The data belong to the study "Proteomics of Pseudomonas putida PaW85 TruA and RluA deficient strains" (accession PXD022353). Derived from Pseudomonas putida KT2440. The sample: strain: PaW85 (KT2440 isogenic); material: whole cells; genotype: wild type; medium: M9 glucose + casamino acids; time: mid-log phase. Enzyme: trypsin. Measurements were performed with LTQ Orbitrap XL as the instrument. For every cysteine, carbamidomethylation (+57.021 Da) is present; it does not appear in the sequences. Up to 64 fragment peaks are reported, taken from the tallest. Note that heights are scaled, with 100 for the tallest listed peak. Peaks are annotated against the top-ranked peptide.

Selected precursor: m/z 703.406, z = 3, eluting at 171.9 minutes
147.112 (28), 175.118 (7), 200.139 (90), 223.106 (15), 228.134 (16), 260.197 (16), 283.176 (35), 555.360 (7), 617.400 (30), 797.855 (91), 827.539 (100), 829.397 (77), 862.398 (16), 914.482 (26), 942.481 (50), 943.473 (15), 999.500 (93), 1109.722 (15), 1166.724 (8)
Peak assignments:
ion	m/z
y1 +K	147.11
y2 +L	260.20
y5 +PLF	617.40
y7 +PL	827.54
y10++ +PGK	555.36
y11 +G	1166.72
b2 +NI	228.13
b7	829.40
b8 +I	942.48
b9 +G	999.50
a2	200.14
a8	914.48
internal PGK	283.18
Likeliest peptide: NIRAEMNIGPGKPLPLFLK
Reliability: 0.90
Modified residues: none | Calculated monoisotopic mass: 2107.1976 Da | Backbone bonds with an ion: 8 of 18 | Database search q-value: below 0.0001 | Source protein: Valine--tRNA ligase (valS, Q88P76) | Location: 806-824 | Protein's organism: Pseudomonas putida | Stretches of unproven order: N1-I2, R3-N7, P10-K12, P13-L14, P15-F17